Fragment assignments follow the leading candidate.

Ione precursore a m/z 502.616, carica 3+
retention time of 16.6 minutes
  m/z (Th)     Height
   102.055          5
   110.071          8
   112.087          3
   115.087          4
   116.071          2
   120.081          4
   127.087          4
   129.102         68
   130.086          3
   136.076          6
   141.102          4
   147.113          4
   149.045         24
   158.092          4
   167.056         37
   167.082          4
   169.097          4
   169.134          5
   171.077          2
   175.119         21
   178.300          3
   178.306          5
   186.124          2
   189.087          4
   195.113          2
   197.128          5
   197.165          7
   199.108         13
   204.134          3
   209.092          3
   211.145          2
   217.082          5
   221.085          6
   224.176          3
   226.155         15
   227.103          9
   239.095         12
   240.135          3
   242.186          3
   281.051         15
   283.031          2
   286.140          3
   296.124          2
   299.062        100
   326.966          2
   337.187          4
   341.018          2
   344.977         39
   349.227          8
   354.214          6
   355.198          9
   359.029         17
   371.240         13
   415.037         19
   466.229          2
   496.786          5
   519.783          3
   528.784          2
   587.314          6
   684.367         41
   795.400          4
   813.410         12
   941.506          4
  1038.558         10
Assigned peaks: 175.119 = y1, 371.240 = y3, 186.124 = y3^2+, 587.314 = y5, 684.367 = y6, 813.410 = y7, 941.506 = y8, 1038.558 = y9, 519.783 = y9^2+, 242.186 = b2, 158.092 = y1-NH3, 354.214 = y3-NH3, 795.400 = y7-H2O, 224.176 = b2-H2O, 337.187 = int EPK-H2O, 355.198 = int EPK, 102.055 = E immonium, 112.087 = R-NH3 immonium
Suggested sequence: KIPEPKEPSEPVR - 0.99
Chemical formula: C67H112N18O21; Calculated mass: 1504.8249 Da; Intensity explained: 23%; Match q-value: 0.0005

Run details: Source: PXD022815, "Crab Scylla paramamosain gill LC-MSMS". The sample derives from Scylla paramamosain. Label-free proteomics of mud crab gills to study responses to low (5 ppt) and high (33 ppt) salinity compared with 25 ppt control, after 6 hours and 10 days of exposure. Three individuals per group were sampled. Proteolytic enzyme: trypsin. These are HCD spectra acquired on Orbitrap Fusion Lumos.